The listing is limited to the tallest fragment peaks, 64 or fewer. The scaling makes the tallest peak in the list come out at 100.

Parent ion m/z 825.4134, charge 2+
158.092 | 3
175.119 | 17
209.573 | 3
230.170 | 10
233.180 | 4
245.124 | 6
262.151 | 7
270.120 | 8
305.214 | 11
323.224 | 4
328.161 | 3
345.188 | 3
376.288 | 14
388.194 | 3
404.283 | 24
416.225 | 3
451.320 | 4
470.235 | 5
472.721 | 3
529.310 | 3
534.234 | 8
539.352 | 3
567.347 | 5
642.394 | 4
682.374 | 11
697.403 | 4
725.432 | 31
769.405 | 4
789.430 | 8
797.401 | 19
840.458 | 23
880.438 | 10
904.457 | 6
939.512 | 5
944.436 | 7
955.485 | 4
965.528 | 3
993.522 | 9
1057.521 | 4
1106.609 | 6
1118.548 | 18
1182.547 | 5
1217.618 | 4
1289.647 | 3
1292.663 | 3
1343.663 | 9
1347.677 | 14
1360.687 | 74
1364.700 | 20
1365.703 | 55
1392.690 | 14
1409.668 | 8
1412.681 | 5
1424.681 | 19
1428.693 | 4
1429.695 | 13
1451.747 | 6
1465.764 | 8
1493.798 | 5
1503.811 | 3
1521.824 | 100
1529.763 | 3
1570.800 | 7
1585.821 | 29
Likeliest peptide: [TMTpro]-VYDDM[Oxidation]ILAM[Oxidation]SR
Certainty: confident
Modified residues: a TMTpro tag on the N-terminus, oxidation on M5 and oxidation on M9
Formula: C64[13C]7H117N15[15N]2O23S2
Matched intensity: 26%
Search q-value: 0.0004
Source protein: Myomesin-2 (MYOM2, P54296)
Residues: 1219-1229
Precursor neutral mass: 1648.812 Da
Ion assignments:
y1-17: 158.092
y1: 175.119
y2-17: 245.124
y2: 262.151
cleaved tag: 305.214
y6-17(2+): 345.188
a1: 376.288
b1: 404.283
y4-64: 416.225
y5-64: 529.310
a2: 539.352
b2: 567.347
y6-64: 642.394
b3: 682.374
a4: 769.405
y7-64: 789.430
b4: 797.401
b5-64: 880.438
y8-64: 904.457
b5: 944.436
b6-64: 993.522
b6: 1057.521
b7-64: 1106.609
y10-64: 1182.547

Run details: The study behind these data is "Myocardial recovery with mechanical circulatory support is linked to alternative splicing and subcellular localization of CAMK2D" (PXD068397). Sample species: Homo sapiens. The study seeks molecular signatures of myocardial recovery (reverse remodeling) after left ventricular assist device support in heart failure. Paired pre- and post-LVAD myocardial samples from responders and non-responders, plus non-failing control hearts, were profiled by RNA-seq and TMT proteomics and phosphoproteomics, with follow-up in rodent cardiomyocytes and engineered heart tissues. The proteins had been digested by trypsin. The mass spectrometer used for acquisition was Q Exactive HF-X. Fragment peaks have been charge-reduced to 1+ wherever their charge could be determined.